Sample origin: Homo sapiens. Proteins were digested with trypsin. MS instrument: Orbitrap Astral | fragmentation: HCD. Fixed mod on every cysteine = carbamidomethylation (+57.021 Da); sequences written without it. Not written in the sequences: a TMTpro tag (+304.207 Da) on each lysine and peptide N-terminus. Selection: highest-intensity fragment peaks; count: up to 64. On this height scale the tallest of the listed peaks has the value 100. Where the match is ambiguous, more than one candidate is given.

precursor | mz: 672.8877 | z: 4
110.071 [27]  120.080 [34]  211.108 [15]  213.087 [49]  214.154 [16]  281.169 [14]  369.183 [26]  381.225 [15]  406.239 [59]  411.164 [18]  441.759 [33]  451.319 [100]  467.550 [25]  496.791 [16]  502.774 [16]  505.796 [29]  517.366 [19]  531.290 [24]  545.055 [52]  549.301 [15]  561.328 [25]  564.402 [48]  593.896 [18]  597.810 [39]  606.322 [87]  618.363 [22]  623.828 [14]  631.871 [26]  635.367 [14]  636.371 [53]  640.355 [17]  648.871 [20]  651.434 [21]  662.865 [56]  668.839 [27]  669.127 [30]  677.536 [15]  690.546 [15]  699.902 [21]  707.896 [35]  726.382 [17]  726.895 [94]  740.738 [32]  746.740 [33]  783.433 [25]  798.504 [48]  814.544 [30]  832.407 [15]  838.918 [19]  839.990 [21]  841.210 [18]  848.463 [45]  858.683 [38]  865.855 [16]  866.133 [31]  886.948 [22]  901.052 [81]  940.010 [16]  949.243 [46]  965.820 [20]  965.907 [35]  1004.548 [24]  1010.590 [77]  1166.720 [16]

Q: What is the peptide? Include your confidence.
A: ANALHATNNLQIIPDFSLK, confident

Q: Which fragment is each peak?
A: Imm-H = 110.071, Imm-F = 120.080, PD internal = 213.087, b5^2 = 406.239, b6^2 = 441.759, y1 = 451.319, y6-18^2 = 496.791, y6^2 = 505.796, b8^2 = 549.301, b3 = 561.328, y2 = 564.402, b9-17^2 = 597.810, b9^2 = 606.322, y3 = 651.434, b10^2 = 662.865, b11^2 = 726.895, b12^2 = 783.433, y4 = 798.504, b13^2 = 839.990, y6 = 1010.590